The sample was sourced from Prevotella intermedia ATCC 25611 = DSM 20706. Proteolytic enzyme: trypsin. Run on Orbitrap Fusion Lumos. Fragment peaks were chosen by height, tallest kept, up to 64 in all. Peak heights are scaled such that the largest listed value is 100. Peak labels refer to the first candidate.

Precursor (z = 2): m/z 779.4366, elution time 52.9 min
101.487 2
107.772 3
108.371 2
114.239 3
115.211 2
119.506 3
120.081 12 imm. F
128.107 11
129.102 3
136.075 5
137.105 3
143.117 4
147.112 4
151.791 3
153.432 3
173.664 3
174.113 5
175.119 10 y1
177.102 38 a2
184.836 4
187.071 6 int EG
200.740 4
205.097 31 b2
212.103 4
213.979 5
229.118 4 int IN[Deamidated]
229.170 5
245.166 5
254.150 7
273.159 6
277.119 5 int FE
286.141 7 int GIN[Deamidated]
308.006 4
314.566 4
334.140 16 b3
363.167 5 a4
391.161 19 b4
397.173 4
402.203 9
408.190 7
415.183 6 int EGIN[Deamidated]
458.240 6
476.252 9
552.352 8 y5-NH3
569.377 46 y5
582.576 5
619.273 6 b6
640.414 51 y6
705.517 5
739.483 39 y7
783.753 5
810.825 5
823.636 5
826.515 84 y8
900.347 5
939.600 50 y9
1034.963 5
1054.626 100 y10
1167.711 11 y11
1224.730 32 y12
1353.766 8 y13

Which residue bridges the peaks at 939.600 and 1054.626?
The gap amounts to 115.026; the matching residue is asparagine (N) with deamidation at residue mass 115.027.

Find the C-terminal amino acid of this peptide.
The residue is arginine (R).

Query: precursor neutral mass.
With 1.00728 as the proton mass, (m/z − 1.00728) × 2 = 1556.859 Da.

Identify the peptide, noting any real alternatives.
GFEGIN[Deamidated]LSVAPLALR (almost certain)

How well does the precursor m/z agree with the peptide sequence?
With a calculated m/z of 779.4354, the error comes to +1.5 ppm.

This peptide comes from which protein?
Ancillary SecYEG translocon subunit/Cell division coordinator CpoB TPR domain-containing protein (CTI18_12565, A0A2A6EKK3), residues 166 to 180 (other genes whose proteins hold it: 6).